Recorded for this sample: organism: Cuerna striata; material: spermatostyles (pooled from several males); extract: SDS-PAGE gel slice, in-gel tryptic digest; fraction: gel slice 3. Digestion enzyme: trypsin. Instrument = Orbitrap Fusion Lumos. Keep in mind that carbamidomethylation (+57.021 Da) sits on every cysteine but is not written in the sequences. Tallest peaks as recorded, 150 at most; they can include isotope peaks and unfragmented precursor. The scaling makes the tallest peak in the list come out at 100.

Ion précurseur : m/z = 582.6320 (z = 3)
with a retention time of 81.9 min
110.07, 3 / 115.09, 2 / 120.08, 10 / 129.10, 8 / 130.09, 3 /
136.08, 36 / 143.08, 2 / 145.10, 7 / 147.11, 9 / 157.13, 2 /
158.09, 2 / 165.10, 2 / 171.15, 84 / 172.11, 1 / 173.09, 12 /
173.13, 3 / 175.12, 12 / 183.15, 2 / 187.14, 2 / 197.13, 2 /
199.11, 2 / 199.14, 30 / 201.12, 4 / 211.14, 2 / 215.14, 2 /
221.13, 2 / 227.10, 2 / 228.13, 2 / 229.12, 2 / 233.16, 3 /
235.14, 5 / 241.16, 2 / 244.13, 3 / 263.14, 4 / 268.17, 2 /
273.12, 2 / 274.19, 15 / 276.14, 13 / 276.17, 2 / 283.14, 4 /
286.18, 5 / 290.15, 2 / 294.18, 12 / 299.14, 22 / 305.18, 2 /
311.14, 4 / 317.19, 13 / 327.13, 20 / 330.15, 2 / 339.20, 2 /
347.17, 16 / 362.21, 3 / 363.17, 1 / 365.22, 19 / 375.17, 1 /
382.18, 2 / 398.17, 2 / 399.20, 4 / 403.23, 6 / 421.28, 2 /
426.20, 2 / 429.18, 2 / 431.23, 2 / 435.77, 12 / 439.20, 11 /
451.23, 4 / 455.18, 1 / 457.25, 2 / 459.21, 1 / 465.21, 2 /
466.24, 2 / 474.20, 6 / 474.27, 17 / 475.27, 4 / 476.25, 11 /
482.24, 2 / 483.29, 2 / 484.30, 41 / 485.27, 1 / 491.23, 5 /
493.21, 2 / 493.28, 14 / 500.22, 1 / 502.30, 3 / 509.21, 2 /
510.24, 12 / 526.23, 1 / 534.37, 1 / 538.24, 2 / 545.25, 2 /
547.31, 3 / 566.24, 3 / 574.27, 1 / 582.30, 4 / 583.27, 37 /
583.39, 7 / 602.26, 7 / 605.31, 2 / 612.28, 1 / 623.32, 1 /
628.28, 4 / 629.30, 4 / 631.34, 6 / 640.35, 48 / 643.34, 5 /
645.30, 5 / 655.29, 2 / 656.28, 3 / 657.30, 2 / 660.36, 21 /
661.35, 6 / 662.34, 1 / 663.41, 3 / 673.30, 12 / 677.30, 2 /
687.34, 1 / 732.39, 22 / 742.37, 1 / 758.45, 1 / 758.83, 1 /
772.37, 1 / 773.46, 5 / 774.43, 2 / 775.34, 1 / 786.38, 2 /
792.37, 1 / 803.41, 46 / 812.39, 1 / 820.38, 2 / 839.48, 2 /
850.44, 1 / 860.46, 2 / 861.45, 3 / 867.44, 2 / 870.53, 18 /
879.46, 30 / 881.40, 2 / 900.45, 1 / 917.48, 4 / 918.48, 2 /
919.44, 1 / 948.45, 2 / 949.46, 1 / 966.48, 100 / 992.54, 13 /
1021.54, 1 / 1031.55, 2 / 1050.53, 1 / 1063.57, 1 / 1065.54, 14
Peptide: AATIQAGSEGSLWALDR (good, 90%)
Mods: none
Formula: C75H120N22O26
Calculated monoisotopic mass: 1744.8744 Da
Mass error: -0.1 ppm
Matched intensity: 6%
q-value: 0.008
Protein match: cAMP-dependent protein kinase type II regulatory subunit (g.43130, A0A1B6ENV6)
Neutral mass: 1744.874 Da
Interpreted peaks: a2+ 115.09, b2+ 143.08, y1-NH3+ 158.09, y1+ 175.12, b3+ 244.13, y2-NH3+ 273.12, y2+ 290.15, b4-H2O+ 339.20, y3+ 403.23, y4+ 474.27, y4+ isotope 475.27, b5+ 485.27, y7+ 860.46, y8-NH3+ 900.45, y8+ 917.48
Apparently also in the isolation window: VVYYFQAFK (2+, m/z 582.81): y1+ 147.11, b2+ 199.14, y2+ 294.18, b3+ 362.21, y3+ 365.22, y4+ 493.28, y5+ 640.35, y6+ 803.41, y7+ 966.48, y8+ 1065.54